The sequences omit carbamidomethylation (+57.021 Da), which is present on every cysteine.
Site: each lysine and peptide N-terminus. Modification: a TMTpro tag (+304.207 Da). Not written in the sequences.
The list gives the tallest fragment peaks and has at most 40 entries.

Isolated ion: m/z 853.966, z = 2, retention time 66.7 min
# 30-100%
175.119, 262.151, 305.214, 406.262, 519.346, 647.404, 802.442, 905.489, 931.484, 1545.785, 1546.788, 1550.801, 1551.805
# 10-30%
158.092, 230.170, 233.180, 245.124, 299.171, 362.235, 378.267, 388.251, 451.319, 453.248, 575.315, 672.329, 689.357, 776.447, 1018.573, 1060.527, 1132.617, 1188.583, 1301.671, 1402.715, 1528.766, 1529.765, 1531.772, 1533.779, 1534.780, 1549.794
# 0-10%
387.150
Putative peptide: TLQEEINALESR - very high, 99%
Modifications: only the fixed ones | Chemical formula: C66[13C]7H124N18[15N]2O26 | Theoretical neutral mass: 1705.9171 Da | Backbone bonds with an ion: 9 of 11 | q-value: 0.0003 | Order not shown by the fragments: A8-E10
Peak identities:
* 262.15 = y2
* 406.26 = b1
* 905.49 = b5
* 802.44 = y7
* 175.12 = y1
* 931.48 = y8
* 519.35 = b2
* 647.40 = b3
* 305.21 = intact tag
* 776.45 = b4
* 158.09 = y1-NH3
* 689.36 = y6
* 1060.53 = y9
* 299.17 = internal-INA
* 1301.67 = y11
* 575.32 = y5
* 1018.57 = b6
* 378.27 = a1
* 245.12 = y2-NH3
* 1132.62 = b7
* 672.33 = y6-NH3
* 1188.58 = y10
* 387.15 = internal-QEE

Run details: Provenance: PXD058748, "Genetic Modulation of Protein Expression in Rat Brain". The sample derives from Rattus norvegicus. Proteins were subjected to digestion with trypsin. MS2 spectra: HCD, acquired on Orbitrap Fusion.